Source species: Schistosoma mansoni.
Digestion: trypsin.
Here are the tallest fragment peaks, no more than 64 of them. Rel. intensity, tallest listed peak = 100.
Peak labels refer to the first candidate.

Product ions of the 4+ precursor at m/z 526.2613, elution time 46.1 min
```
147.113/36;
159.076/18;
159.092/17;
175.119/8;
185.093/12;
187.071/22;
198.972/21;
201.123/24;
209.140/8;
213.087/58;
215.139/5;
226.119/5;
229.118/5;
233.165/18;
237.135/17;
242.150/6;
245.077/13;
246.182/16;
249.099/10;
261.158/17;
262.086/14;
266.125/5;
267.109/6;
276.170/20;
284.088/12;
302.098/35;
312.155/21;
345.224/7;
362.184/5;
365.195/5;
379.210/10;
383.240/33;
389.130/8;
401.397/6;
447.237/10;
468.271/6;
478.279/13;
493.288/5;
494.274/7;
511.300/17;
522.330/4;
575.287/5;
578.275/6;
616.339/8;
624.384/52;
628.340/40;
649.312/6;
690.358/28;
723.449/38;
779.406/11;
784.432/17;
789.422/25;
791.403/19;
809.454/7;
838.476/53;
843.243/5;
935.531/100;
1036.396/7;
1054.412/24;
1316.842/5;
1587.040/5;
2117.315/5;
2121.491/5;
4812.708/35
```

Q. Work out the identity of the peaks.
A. [(147.113, "y1"), (246.182, "y2"), (276.170, "b2"), (284.088, "int GED-H2O"), (302.098, "int GED"), (312.155, "int PDV"), (365.195, "int QHV"), (379.210, "int LQH"), (383.240, "y3"), (389.130, "int SGED"), (468.271, "y8++"), (478.279, "int VLQH"), (493.288, "y4-H2O"), (494.274, "y4-NH3"), (511.300, "y4"), (624.384, "y5"), (690.358, "int PDVLQH"), (723.449, "y6"), (838.476, "y7"), (935.531, "y8"), (1036.396, "b9-H2O"), (1054.412, "b9")]

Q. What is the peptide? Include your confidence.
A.
- FKTC(+57.02)ESGEDLPDVLQHVK (confidence 0.99)
Likely co-fragmented peptide: KDLSMVC(+57.02)NHQIQAMWNK [z=4] - y2 261.158, y3 447.237, b5 575.287, y4 578.275, y5 649.312